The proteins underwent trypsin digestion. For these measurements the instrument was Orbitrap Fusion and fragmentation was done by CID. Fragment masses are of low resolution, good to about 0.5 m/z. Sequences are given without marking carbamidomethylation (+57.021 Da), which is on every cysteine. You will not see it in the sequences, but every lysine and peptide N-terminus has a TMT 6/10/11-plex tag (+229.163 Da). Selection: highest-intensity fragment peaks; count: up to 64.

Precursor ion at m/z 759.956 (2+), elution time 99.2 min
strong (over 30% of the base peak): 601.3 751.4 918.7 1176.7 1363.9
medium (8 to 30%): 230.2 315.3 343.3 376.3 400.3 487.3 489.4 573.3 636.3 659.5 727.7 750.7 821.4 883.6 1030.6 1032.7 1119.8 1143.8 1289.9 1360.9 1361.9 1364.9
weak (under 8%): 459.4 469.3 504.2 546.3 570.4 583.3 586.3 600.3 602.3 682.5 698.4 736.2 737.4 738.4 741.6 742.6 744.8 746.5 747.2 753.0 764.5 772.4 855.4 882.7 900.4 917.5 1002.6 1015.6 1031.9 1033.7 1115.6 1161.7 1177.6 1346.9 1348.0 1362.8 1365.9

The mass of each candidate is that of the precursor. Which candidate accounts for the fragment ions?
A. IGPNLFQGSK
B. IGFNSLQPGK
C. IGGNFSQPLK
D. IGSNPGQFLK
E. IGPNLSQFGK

IGSNPGQFLK, candidate D. Matches among the b and y ions: 6 for A, 7 for B, 9 for C, 18 for D and 6 for E.

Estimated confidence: 0.99
Ion assignments: y1 = 376.3, y2 = 489.4, y3 = 636.3, y4 = 764.5, y5 = 821.4, y6 = 918.7, y7 = 1032.7, y8 = 1119.8, y9 = 1176.7, b1 = 343.3, b2 = 400.3, b3 = 487.3, b4 = 601.3, b5 = 698.4, b7 = 883.6, b8 = 1030.6, b9 = 1143.8, y4-H2O = 746.5, y7-NH3 = 1015.6, b3-H2O = 469.3, b4-H2O = 583.3, b6-H2O = 737.4, a1 = 315.3, a3 = 459.4, a4 = 573.3, a8 = 1002.6, a9 = 1115.6, parent-H2O^2+ = 751.4, b4 M+1 = 602.3, y7 M+1 = 1033.7, y9 M+1 = 1177.6